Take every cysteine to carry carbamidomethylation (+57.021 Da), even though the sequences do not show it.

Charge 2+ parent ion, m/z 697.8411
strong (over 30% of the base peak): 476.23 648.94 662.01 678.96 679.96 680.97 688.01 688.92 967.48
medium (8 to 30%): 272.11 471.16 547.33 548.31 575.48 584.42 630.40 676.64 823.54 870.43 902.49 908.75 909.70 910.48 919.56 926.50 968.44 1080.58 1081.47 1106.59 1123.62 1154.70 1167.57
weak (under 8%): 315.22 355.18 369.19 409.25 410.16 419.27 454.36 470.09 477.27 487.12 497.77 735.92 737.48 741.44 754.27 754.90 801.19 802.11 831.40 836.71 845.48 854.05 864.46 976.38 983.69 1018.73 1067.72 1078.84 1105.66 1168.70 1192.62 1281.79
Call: INSLGSEFAGM(ox)PR (prob. 0.99)
Chemical formula: C59H95N17O20S
Calculated monoisotopic mass: 1393.6660 Da
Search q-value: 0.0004
Order not shown by the fragments: G5-S6, E7-F8, P12-R13
Peak labels:
| m/z | ion |
|---|---|
| 272.11 | y2 |
| 419.27 | y3 |
| 476.23 | y4 |
| 547.33 | y5 |
| 823.54 | y7 |
| 967.48 | y9 |
| 1080.58 | y10 |
| 1167.57 | y11 |
| 584.42 | y11^2+ |
| 1281.79 | y12 |
| 315.22 | b3 |
| 919.56 | b9 |
| 976.38 | b10 |
| 1123.62 | b11 |
| 575.48 | y11-H2O^2+ |
| 410.16 | b4-H2O |
| 831.40 | b8-NH3 |
| 902.49 | b9-NH3 |
| 1105.66 | b11-H2O |
| 1106.59 | b11-NH3 |
| 1192.62 | a12 |
| 688.92 | parent-H2O^2+ |
| 477.27 | y4 isotope |
| 968.44 | y9 isotope |
| 1081.47 | y10 isotope |
| 1168.70 | y11 isotope |

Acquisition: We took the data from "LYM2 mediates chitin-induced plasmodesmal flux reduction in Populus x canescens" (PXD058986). Organism: Populus tremula x Populus alba. Digestion protease: trypsin. Spectra from LTQ Orbitrap Velos. Fragment m/z values are accurate only to about 0.5.